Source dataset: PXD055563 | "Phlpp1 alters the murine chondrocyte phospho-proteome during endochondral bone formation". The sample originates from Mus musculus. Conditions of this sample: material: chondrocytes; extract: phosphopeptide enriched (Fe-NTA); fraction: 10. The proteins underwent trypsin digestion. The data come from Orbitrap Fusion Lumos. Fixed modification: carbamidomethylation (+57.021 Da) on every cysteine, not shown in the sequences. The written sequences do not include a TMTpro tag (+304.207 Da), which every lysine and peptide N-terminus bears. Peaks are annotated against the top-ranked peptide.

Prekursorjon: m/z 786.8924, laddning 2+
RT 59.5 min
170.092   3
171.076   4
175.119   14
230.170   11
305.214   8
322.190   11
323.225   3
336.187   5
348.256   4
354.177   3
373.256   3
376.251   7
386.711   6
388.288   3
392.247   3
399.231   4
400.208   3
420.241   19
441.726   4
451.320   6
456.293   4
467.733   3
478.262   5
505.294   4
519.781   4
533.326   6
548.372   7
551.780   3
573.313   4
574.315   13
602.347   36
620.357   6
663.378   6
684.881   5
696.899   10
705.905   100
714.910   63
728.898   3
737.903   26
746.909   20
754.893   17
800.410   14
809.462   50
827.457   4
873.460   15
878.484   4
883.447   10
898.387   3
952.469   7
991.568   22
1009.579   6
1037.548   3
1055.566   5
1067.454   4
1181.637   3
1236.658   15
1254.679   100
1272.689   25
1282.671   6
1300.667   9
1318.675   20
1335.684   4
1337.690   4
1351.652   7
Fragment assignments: y1+ +R = 175.119, y3+ +VV = 373.256, y7+ = 873.460, b1+ +D = 420.241, b2+ +L = 533.326, y4-CH4SO+ = 456.293, y7-CH4SO+ = 809.462, y9-H3PO4+ = 1055.566, b3-H3PO4+ = 602.347, b5-H3PO4+ = 827.457, a1+ = 392.247, p-H3PO4++ = 737.903, p-CH4SO++ = 754.893, intact tag = 305.214
Putative peptide: DLS(+79.97)PQQM(+15.99)VVR
Assignment confidence: 99%
Backbone bonds with an ion: 5 of 9
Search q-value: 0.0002